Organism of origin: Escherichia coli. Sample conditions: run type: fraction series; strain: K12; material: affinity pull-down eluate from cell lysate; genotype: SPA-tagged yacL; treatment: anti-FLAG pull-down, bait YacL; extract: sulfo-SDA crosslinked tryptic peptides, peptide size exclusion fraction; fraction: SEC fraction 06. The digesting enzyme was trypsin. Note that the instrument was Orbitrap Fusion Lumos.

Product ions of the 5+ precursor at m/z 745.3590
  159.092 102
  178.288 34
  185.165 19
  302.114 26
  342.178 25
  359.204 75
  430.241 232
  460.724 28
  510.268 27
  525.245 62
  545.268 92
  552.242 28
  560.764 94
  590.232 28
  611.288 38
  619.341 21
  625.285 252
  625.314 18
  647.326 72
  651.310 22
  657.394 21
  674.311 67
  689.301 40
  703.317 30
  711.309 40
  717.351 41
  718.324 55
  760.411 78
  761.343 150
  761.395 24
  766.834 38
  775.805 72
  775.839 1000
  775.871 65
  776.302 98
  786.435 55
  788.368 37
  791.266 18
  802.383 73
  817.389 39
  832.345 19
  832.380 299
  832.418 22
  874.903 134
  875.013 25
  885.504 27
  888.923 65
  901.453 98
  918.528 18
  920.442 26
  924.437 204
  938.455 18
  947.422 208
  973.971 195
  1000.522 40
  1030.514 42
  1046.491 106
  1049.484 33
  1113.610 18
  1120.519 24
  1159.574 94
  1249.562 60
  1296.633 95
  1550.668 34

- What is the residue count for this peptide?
  Number of residues: 31.

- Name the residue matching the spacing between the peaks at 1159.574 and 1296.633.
  Here the gap is 137.059, a match for histidine (H) with its residue mass of 137.059.

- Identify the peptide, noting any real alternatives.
  (pyro)-QRLEHLC(cam)EAEWDLLVVDEAHHLVWSEDAPSR, very high, 99%

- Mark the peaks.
  359.20 = y3; 430.24 = y4; 545.27 = y5; 674.31 = y6; 761.34 = y7; 947.42 = y8; 1046.49 = y9; 1159.57 = y10; 1296.63 = y11; 717.35 = y12²⁺; 817.39 = y14²⁺; 874.90 = y15²⁺; 924.44 = y16²⁺; 973.97 = y17²⁺; 1030.51 = y18²⁺; 510.27 = b4; 647.33 = b5; 760.41 = b6; 920.44 = b7; 460.72 = b7²⁺; 1049.48 = b8; 525.25 = b8²⁺; 1120.52 = b9; 560.76 = b9²⁺; 1249.56 = b10; 625.29 = b10²⁺; 718.32 = b11²⁺; 1550.67 = b12; 775.84 = b12²⁺; 832.38 = b13²⁺; 888.92 = b14²⁺; 938.46 = b15²⁺; 342.18 = y3-NH3; 766.83 = b12-H2O²⁺; 302.11 = internal WD; 159.09 = imm(W)

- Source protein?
  RNA polymerase-associated protein RapA (rapA, P60241), residues 264 to 294.

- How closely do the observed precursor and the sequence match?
  Calculated m/z: 745.3589; error: +0.1 ppm.